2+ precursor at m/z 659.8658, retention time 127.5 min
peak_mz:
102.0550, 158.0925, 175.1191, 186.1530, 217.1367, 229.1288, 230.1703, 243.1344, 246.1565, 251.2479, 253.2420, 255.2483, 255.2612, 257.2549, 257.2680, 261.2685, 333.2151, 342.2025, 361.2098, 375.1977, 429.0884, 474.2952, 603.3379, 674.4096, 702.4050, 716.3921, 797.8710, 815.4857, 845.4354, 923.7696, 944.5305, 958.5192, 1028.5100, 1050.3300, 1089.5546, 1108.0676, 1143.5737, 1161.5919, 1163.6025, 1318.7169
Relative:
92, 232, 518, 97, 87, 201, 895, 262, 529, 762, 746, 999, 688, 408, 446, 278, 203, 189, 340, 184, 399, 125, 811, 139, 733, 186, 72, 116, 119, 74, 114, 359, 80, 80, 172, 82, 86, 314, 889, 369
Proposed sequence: (tmt)-MLEVIEEAR
Match confidence: almost certain
Modified residues: a TMT 6/10/11-plex tag on the N-terminus; Molecular formula: C54[13C]4H100N13[15N]O18S; Mass error: +0.4 ppm; Intensity explained: 48%; Bonds covered: 8 of 8; Source protein: Probable imidazolonepropionase (A0A3Q2FY18); Protein positions: 169-177; Species: Cyprinodon variegatus
Peak labels:
y1	175.12
y2	246.16
y3	375.20
y6	716.39
y7	845.44
y8	958.52
b1	361.21
b2	474.30
b3	603.34
b4	702.41
b5	815.49
b6	944.53
y1-NH3	158.09
y2-NH3	229.13
a1	333.22
a4	674.41
prec	1318.72
internal-LEV	342.20
imm E	102.06
intact tag	230.17

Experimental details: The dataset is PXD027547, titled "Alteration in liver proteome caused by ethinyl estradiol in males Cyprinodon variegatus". The sample material stems from Cyprinodon variegatus. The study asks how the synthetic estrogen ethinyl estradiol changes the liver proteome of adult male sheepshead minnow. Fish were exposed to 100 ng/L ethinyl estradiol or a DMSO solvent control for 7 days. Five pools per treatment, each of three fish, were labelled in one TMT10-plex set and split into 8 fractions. Recorded for this sample: run type: fraction series; material: liver; sex: male; TMT mix: 5 ethinyl estradiol 100 ng/L pools and 5 solvent control (DMSO) pools; time: 7 days exposure. Enzyme: trypsin. Data acquired on LTQ Orbitrap Elite.